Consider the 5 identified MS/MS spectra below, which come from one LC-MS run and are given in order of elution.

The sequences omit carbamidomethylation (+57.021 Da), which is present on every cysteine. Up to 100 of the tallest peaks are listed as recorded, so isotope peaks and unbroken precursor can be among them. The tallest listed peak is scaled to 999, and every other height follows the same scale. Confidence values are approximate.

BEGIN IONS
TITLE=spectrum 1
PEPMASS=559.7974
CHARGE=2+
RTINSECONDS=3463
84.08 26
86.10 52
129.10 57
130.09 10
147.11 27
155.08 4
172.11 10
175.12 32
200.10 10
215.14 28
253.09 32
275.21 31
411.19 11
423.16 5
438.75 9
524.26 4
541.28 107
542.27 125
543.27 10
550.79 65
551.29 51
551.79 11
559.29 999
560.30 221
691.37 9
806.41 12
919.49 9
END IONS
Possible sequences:
1) QALDMAVDKK - very strong, 99%
Mods: none
Molecular formula: C47H83N13O16S
Theoretical neutral mass: 1117.5801 Da
Fragment ions:
147.11 y_1
275.21 y_2
691.37 y_6
806.41 y_7
919.49 y_8
200.10 b_2
129.10 y_1-H2O
130.09 y_1-NH3
411.19 b_4-NH3
172.11 a_2
550.79 prec-H2O^2
84.08 imm K-NH3
86.10 imm L/I

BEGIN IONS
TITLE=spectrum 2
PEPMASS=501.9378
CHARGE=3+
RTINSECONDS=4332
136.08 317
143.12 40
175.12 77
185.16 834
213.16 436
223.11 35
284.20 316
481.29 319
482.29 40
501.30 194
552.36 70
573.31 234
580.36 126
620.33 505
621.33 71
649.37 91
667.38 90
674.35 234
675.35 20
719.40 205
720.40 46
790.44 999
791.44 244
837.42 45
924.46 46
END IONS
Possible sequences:
1) RGVPAVSYTGNQVR - strong, 90%
Mods: none
Molecular formula: C64H106N22O20
Theoretical neutral mass: 1502.7954 Da
Fragment ions:
175.12 y_1
573.31 y_5
674.35 y_6
837.42 y_7
924.46 y_8
481.29 b_5
580.36 b_6
667.38 b_7
649.37 b_7-H2O
552.36 a_6
136.08 imm Y
482.29 b_5 isotope
675.35 y_6 isotope

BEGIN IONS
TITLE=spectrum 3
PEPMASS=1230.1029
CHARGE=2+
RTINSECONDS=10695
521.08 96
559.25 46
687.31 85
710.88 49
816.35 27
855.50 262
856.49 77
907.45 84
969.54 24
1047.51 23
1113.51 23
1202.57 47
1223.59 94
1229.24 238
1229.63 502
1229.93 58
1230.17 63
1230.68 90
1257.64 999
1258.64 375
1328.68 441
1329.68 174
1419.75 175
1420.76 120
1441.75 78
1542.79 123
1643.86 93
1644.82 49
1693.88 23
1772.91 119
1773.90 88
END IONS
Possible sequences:
1) AGDPFAQETTLAPLSSQAAADEIR - strong, 90%
Mods: none
Molecular formula: C105H167N29O39
Theoretical neutral mass: 2458.1976 Da
Fragment ions:
1047.51 y_10
1257.64 y_12
1328.68 y_13
1441.75 y_14
1542.79 y_15
1643.86 y_16
1772.91 y_17
559.25 b_6
687.31 b_7
816.35 b_8
1202.57 b_12
1113.51 b_11-H2O
1258.64 y_12 isotope
1329.68 y_13 isotope
1773.90 y_17 isotope

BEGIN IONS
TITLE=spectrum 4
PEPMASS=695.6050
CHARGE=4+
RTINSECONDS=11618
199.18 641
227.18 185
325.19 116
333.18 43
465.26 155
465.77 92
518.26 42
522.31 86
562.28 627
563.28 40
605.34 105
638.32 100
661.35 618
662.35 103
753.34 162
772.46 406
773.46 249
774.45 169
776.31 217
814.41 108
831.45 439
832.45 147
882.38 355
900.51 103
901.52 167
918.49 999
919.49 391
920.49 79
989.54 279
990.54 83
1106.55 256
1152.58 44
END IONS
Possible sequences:
1) IIGNATDEVKEIESQYASGLVTQGEK - strong, 90%
Mods: none
Molecular formula: C119H195N31O45
Theoretical neutral mass: 2778.3923 Da
Fragment ions:
333.18 y_3
562.28 y_5
661.35 y_6
831.45 y_8
918.49 y_9
1152.58 y_11
227.18 b_2
814.41 b_15^2
199.18 a_2
563.28 y_5 isotope
662.35 y_6 isotope
832.45 y_8 isotope
919.49 y_9 isotope
920.49 y_9 2nd isotope

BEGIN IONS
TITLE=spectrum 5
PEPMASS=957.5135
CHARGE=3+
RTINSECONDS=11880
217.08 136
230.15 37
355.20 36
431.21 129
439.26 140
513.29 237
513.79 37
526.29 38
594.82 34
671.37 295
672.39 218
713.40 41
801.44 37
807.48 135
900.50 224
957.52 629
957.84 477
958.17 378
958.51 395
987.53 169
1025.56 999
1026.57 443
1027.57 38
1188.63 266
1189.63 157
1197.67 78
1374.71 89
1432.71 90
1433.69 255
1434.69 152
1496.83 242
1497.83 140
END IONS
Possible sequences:
1) SELTKIEVSPLLDAWYPEKPINKAE - very strong, 99%
Mods: none
Molecular formula: C132H208N30O41
Theoretical neutral mass: 2869.5113 Da
Fragment ions:
671.37 y_6
1025.56 y_9
513.29 y_9^2
1188.63 y_10
594.82 y_10^2
1374.71 y_11
217.08 b_2
431.21 b_4
672.39 b_6
801.44 b_7
900.50 b_8
987.53 b_9
1197.67 b_11
713.40 b_13^2
1496.83 b_14
230.15 int. TK
355.20 int. PEK
439.26 int. PLLD
513.79 y_9^2 isotope
1026.57 y_9 isotope
1027.57 y_9 2nd isotope
1189.63 y_10 isotope
1497.83 b_14 isotope

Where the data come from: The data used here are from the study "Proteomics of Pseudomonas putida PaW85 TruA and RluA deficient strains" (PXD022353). Organism(s): Pseudomonas putida KT2440. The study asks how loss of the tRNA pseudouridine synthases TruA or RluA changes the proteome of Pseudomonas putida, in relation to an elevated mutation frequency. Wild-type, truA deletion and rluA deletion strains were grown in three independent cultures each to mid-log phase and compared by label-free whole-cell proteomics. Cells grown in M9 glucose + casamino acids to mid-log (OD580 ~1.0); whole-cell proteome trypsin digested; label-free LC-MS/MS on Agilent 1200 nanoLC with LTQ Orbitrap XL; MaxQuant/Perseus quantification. Conditions of this sample: strain: PaW85 (KT2440 isogenic); material: whole cells; genotype: truA deletion; medium: M9 glucose + casamino acids; time: mid-log phase. The proteins were cleaved with trypsin. These spectra were measured on LTQ Orbitrap XL.